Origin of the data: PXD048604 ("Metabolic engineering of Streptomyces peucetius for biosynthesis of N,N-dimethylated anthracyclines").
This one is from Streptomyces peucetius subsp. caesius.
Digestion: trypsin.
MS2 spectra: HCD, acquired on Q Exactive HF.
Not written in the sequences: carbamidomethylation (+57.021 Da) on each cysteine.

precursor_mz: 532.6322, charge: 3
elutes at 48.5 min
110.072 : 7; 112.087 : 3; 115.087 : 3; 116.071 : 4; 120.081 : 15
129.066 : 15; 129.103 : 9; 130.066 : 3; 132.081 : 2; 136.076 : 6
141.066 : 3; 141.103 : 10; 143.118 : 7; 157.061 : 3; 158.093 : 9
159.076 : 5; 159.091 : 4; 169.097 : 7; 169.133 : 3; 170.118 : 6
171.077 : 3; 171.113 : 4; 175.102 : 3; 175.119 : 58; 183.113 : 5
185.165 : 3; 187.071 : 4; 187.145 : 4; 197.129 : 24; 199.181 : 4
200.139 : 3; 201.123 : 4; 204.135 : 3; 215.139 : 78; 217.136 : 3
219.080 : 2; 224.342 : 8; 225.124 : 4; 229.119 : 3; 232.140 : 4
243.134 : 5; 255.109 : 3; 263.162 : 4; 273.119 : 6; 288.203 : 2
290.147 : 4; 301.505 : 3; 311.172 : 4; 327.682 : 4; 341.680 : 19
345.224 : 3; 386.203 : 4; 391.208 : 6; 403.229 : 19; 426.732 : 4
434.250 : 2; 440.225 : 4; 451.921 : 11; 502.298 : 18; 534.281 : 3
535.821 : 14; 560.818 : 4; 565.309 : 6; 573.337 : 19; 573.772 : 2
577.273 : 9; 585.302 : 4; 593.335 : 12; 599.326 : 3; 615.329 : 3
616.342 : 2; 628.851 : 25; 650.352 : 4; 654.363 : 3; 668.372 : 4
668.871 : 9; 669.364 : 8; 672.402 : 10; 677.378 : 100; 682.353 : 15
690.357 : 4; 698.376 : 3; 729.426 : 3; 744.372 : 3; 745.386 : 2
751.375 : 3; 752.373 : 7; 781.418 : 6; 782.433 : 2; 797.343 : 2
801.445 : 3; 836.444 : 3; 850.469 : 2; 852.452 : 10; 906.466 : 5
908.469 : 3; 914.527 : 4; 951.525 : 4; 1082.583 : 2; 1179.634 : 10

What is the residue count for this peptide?
14 residues long.

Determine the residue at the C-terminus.
Arginine, written R.

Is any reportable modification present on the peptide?
No.

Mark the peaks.
y1+ +R at 175.119 | y2+ +D at 290.147 | y3+ +L at 403.229 | y4+ +V at 502.298 | y5+ +A at 573.337 | y6+ +V at 672.402 | y7+ +E at 801.445 | y8+ +L at 914.527 | y9++ +R at 535.821 | y10++ +D at 593.335 | y11++ +A at 628.851 | y12++ +P at 677.378 | y12+++ at 451.921 | b2+ +EI at 243.134 | b6+ at 682.353 | b6++ at 341.680 | y1-NH3+ at 158.093 | y2-NH3+ at 273.119 | y3-NH3+ at 386.203 | y12-H2O++ at 668.372 | y12-NH3++ at 668.871 | b2-H2O+ at 225.124 | b8-H2O+ at 906.466 | a2+ at 215.139 | internal PA-CO at 141.103 | internal VA-CO at 143.118 | internal AD-CO at 159.076 | internal PA at 169.097 | internal VA at 171.113 | internal AD at 187.071 | internal EV-CO at 201.123 | internal EV at 229.119 | internal PADR at 440.225 | imm R-NH3 at 112.087

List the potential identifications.
EIPADRLEVAVLDR 0.99